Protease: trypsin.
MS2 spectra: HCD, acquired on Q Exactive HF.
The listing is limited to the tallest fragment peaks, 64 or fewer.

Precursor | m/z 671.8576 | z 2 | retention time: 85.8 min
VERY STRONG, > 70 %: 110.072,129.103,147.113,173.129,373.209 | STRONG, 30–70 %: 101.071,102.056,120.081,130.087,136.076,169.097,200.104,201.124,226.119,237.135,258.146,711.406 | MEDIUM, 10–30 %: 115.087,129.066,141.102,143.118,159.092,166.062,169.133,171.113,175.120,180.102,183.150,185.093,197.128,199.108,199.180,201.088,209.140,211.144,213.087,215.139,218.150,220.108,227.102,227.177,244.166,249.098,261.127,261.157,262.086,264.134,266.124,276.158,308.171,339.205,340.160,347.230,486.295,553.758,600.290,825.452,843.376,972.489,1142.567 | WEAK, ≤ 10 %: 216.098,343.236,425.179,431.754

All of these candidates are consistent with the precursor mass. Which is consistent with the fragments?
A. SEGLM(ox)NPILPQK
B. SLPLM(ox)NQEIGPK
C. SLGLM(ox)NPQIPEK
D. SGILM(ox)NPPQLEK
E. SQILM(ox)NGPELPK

C
Ion matches (b and y): 1 for A, 4 for B, 9 for C, 6 for D and 4 for E.

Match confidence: 0.99
What each peak is: 101.071 (imm Q), 102.056 (imm E), 129.103 (y1-H2O), 130.087 (y1-NH3), 147.113 (y1), 173.129 (a2), 201.124 (b2), 258.146 (b3), 276.158 (y2), 339.205 (int(PQI)), 340.160 (int(NPQ)), 373.209 (y3), 486.295 (y4), 711.406 (y6), 825.452 (y7), 972.489 (y8)